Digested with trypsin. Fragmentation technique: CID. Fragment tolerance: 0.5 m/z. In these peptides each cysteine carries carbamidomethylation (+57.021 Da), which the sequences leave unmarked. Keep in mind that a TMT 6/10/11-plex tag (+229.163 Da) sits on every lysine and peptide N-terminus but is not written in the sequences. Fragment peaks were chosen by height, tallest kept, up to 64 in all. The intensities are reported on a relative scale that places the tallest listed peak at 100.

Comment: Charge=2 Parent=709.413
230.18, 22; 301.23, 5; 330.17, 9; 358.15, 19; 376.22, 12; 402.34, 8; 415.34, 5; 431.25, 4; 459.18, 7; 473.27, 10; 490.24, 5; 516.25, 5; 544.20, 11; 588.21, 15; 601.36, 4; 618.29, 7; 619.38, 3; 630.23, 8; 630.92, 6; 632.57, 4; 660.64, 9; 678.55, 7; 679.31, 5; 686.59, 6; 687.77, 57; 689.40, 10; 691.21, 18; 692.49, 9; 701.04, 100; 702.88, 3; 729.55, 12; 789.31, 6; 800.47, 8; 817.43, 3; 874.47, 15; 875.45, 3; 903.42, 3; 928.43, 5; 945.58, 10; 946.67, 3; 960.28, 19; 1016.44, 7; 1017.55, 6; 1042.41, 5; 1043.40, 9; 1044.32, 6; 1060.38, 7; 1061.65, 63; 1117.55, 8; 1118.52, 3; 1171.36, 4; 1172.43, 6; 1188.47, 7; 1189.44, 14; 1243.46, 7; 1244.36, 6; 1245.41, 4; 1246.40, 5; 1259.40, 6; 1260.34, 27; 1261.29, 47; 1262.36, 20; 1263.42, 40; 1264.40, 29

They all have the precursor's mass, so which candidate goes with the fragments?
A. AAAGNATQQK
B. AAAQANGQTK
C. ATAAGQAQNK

C; ATAAGQAQNK.

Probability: 0.99
Identified fragments: 301.23 b1+, 358.15 y1-H2O+, 376.22 y1+, 402.34 b2+, 473.27 b3+, 490.24 y2+, 516.25 a4+, 544.20 b4+, 618.29 y3+, 619.38 y3+ isotope, 689.40 y4+, 800.47 b7+, 817.43 y5+, 874.47 y6+, 875.45 y6+ isotope, 945.58 y7+, 946.67 y7+ isotope, 1042.41 b9+, 1117.55 y9+, 1118.52 y9+ isotope